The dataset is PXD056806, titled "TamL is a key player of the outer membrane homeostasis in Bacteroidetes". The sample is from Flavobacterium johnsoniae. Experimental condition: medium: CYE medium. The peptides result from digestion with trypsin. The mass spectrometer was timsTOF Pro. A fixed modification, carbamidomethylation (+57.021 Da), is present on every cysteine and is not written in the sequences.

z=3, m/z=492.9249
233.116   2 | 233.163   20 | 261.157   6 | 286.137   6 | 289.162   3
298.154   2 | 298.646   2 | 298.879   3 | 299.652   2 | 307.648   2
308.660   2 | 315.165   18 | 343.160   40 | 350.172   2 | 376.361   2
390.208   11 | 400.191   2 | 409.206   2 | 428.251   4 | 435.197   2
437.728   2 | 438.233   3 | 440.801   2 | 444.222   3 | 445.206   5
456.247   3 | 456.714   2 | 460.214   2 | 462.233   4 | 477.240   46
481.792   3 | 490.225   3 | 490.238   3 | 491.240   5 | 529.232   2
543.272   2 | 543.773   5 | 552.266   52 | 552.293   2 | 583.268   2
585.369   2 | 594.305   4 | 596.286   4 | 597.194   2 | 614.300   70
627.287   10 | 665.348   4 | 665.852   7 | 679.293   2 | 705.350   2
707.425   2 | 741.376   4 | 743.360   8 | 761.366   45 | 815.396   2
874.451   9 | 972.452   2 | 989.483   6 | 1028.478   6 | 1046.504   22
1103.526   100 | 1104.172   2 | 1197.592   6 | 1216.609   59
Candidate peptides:
1) FLIGGDLFHSTNR, confident, 99%
PTMs: none | Chemical formula: C67H101N19O19 | Calculated mass: 1475.7521 Da | Cleavages seen: 11 of 12 | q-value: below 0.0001 | Organism: Flavobacterium johnsoniae
Explained peaks:
233.163	a2
261.157	b2
286.137	internal GDL
289.162	y2
298.646	y5-H2O^2
307.648	y5^2
343.160	internal IGGD
390.208	y3
437.728	y7^2
460.214	y4-NH3
477.240	y4
552.266	y10^2
596.286	y5-H2O
614.300	y5
665.348	y12^2
743.360	y6-H2O
761.366	y6
874.451	y7
972.452	y8-NH3
989.483	y8
1028.478	y9-H2O
1046.504	y9
1103.526	y10
1216.609	y11